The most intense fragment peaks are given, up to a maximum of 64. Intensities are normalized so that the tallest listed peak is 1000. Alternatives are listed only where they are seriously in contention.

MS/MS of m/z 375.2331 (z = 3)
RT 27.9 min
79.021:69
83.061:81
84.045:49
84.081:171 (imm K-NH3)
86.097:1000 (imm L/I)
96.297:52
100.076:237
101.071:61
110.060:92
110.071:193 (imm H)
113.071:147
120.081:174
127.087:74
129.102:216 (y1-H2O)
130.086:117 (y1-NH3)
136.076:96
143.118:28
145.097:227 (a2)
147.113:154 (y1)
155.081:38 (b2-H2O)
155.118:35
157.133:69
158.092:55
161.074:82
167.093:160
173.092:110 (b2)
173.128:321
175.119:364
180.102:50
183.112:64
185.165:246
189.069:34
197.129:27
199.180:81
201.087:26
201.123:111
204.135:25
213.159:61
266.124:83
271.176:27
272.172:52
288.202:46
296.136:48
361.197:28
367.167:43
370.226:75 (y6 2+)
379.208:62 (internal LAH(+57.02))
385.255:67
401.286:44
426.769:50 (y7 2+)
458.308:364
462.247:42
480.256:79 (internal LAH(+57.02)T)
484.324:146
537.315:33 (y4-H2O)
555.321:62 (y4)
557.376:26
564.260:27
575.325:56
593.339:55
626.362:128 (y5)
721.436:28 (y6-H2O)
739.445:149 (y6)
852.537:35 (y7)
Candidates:
1. ATVILAH(+57.02)TIK - 70%

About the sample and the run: The sample comes from Escherichia coli. Proteins were proteolysed with trypsin. Fragmentation by HCD; spectra measured on Q Exactive.